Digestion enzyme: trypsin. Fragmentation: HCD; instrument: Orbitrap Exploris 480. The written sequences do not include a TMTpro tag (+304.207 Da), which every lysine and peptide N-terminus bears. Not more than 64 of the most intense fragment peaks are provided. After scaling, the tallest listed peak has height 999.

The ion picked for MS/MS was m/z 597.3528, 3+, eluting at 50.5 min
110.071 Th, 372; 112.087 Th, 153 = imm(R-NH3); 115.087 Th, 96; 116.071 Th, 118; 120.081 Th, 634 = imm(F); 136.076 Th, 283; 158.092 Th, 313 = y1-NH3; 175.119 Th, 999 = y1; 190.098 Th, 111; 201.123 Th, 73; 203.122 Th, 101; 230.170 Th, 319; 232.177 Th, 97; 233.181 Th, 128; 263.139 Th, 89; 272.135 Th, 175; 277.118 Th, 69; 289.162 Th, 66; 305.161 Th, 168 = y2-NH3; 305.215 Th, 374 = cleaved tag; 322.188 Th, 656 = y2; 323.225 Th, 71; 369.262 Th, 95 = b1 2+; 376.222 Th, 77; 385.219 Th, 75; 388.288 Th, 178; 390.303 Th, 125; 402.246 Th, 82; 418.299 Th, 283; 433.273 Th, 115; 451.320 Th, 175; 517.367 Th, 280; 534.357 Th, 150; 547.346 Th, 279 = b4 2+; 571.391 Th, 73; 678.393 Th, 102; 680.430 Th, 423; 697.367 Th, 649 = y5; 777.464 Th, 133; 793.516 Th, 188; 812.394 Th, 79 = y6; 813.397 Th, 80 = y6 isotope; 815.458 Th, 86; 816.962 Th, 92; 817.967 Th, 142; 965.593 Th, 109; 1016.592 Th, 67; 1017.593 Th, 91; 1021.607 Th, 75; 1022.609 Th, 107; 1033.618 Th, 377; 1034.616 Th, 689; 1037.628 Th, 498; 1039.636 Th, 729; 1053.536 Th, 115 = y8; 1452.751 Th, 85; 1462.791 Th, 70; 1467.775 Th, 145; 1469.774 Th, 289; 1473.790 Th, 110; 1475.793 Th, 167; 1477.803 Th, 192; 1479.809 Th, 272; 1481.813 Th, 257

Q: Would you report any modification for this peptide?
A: No modifications to list.

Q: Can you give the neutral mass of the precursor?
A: 1789.037 Da = 3 × (m/z − 1.00728).

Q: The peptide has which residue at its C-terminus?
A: Arginine (R).

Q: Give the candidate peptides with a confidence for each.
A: KLQDVFEFR
How sure: 0.99
Other possibilities: none in contention

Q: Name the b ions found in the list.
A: b1 and b4.